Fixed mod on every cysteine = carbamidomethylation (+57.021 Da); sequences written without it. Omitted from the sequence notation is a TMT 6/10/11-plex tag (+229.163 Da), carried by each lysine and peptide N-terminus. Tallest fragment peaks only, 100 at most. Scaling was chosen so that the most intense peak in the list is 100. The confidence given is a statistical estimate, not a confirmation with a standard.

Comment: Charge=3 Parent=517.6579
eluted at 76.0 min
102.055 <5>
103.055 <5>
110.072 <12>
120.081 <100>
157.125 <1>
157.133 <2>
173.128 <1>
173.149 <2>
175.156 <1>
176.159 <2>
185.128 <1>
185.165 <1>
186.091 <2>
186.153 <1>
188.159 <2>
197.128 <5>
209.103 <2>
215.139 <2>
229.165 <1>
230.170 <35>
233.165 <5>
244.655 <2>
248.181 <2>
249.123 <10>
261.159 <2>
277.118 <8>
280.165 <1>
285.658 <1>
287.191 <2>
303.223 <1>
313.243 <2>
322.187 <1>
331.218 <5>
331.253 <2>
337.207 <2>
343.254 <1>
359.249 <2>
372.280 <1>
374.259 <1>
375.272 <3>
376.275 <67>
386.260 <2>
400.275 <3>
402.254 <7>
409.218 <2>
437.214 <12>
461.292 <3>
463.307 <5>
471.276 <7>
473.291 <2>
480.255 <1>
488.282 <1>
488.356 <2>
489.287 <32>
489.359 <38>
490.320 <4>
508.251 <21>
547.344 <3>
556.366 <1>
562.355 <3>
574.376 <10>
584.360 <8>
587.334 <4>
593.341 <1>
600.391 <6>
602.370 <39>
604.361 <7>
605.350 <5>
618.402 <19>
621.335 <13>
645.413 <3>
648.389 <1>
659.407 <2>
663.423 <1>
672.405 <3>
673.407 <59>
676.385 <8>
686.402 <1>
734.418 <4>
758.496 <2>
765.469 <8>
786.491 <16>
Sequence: TASIALFEIK (prob. 99%)
Mass error: +2.2 ppm; From protein: MAM domain-containing protein 2 (MAMDC2, Q7Z304); Residues: 152-161; Specificity: one end was not made by the enzyme; Stretches of unproven order: none
Assignments: 102.055 [imm. E] | 120.081 [imm. F] | 157.133 [int(IA-CO)] | 185.128 [int(IA)] | 230.170 [cleaved tag] | 233.165 [int(LF-CO)] | 249.123 [int(FE-CO)] | 261.159 [int(LF)] | 277.118 [int(FE)] | 303.223 [a_1+] | 331.218 [b_1+] | 359.249 [y_1-NH3+] | 374.259 [a_2+] | 376.275 [y_1+] | 402.254 [b_2+] | 461.292 [a_3+] | 471.276 [b_3-H2O+] | 489.287 [b_3+] | 489.359 [y_2+] | 574.376 [a_4+] | 584.360 [b_4-H2O+] | 600.391 [y_3-H2O+] | 602.370 [b_4+] | 618.402 [y_3+] | 645.413 [a_5+] | 673.407 [b_5+] | 758.496 [a_6+] | 765.469 [y_4+] | 786.491 [b_6+]

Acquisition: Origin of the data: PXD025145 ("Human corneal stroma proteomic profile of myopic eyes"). Organism: Homo sapiens. Cross-sectional case-control study comparing the corneal stroma proteome of eyes with low versus high myopia, using lenticules removed during small incision lenticule extraction surgery. Nine eyes per group were pooled into three mixtures per group, labelled with TMT and analysed together in one multiplex split into fractions; key proteins were validated by PRM. Sample details: run type: fraction series; material: corneal stroma tissue (surgical lenticule); clinical group: myopia; tmt channels: low myopia (3 pools) and high myopia (3 pools); fraction: fraction 14. The sample was digested using trypsin. Fragmentation was carried out by HCD, with Q Exactive as the instrument.